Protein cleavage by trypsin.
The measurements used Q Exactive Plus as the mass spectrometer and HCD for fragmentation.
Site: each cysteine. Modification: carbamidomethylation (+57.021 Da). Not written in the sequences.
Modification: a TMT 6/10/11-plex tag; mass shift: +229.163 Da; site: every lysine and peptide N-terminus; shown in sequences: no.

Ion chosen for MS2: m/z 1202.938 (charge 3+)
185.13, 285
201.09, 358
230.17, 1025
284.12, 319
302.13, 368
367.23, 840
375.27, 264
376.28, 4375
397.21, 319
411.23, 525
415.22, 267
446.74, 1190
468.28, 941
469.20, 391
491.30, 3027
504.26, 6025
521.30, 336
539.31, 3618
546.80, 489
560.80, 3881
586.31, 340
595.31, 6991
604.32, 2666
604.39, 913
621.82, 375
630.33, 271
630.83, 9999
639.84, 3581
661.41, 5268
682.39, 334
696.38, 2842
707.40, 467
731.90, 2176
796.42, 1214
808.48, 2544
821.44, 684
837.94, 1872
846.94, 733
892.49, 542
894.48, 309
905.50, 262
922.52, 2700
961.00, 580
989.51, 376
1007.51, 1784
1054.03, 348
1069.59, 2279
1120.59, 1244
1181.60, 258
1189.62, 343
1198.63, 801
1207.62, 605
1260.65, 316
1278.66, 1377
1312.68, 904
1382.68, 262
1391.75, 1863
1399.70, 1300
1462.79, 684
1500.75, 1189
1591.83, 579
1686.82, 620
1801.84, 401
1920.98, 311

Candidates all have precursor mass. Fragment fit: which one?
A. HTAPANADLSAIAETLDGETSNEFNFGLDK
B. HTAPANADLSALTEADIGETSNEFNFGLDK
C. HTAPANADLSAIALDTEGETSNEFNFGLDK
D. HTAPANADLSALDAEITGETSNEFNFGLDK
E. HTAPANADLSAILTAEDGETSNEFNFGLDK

Answer: A, HTAPANADLSAIAETLDGETSNEFNFGLDK.

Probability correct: 0.99
Fragment annotation:
m/z 376.28: y1
m/z 491.30: y2
m/z 604.39: y3
m/z 661.41: y4
m/z 808.48: y5
m/z 922.52: y6
m/z 1069.59: y7
m/z 1198.63: y8
m/z 1312.68: y9
m/z 1399.70: y10
m/z 1500.75: y11
m/z 1686.82: y13
m/z 1801.84: y14
m/z 367.23: b1
m/z 468.28: b2
m/z 539.31: b3
m/z 707.40: b5
m/z 821.44: b6
m/z 411.23: b6++
m/z 892.49: b7
m/z 446.74: b7++
m/z 1007.51: b8
m/z 504.26: b8++
m/z 1120.59: b9
m/z 560.80: b9++
m/z 1207.62: b10
m/z 604.32: b10++
m/z 1278.66: b11
m/z 639.84: b11++
m/z 1391.75: b12
m/z 696.38: b12++
m/z 1462.79: b13
m/z 731.90: b13++
m/z 1591.83: b14
m/z 796.42: b14++
m/z 846.94: b15++
m/z 1920.98: b17
m/z 961.00: b17++
m/z 989.51: b18++
m/z 1054.03: b19++
m/z 905.50: y6-NH3
m/z 1181.60: y8-NH3
m/z 1382.68: y10-NH3
m/z 521.30: b3-H2O
m/z 1189.62: b10-H2O
m/z 595.31: b10-H2O++
m/z 1260.65: b11-H2O
m/z 630.83: b11-H2O++
m/z 837.94: b15-H2O++
m/z 894.48: b16-H2O++
m/z 185.13: internal-AI
m/z 201.09: internal-AE
m/z 284.12: internal-AET-H2O
m/z 302.13: internal-AET
m/z 415.22: internal-IAET
m/z 469.20: internal-PANAD
m/z 230.17: tag ion